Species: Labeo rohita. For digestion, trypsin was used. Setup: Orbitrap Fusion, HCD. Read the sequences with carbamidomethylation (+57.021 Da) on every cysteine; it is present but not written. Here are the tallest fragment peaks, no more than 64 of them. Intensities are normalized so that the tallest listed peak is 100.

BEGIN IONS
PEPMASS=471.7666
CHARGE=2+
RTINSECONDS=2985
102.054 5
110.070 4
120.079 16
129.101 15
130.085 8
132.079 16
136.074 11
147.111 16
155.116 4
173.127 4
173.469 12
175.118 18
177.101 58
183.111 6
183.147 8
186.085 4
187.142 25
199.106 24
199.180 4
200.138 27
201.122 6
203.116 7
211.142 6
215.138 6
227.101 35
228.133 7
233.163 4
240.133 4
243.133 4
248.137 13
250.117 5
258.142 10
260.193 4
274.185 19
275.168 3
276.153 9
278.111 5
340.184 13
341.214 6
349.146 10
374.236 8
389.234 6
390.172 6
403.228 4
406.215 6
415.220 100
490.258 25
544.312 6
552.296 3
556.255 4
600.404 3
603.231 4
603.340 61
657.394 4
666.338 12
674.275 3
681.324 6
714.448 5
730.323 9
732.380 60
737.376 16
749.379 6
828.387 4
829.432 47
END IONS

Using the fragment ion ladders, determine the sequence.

From precursor m/z 471.7666 and charge 2+, the neutral mass comes to 941.519 Da.

y fragments, read from the C-terminus, starting with one water and one proton (19.018):
y1 175.118: +156.100 = R
y2 274.185: +99.067 = V
y3 403.228: +129.043 = E
y4 490.258: +87.030 = S
y5 603.340: +113.082 = L/I
y6 732.380: +129.040 = E
y7 829.432: +97.052 = P
Remaining mass between the last y ion and MH+: 113.09 = L/I

b ladder (N-terminus first), start = proton (1.007):
b2 211.142: +210.135 = a mass that would fit L/I + P
b3 340.184: +129.042 = E

Matched peptide: IPELSEVR. Calculated mass: 941.518 Da. The ladders do not distinguish L from I.

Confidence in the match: very high, 99%
Fragment matches: 102.054: imm E | 173.127: LS-28 internal | 175.118: y1 | 183.111: LS-18 internal | 183.147: a2 | 199.106: PE-28 internal | 201.122: LS internal | 211.142: b2 | 215.138: EL-28 internal | 227.101: PE internal | 243.133: EL internal | 274.185: y2 | 340.184: b3 | 403.228: y3 | 406.215: y7-18(2+) | 415.220: y7(2+) | 490.258: y4 | 556.255: PELSE internal | 603.340: y5 | 732.380: y6 | 829.432: y7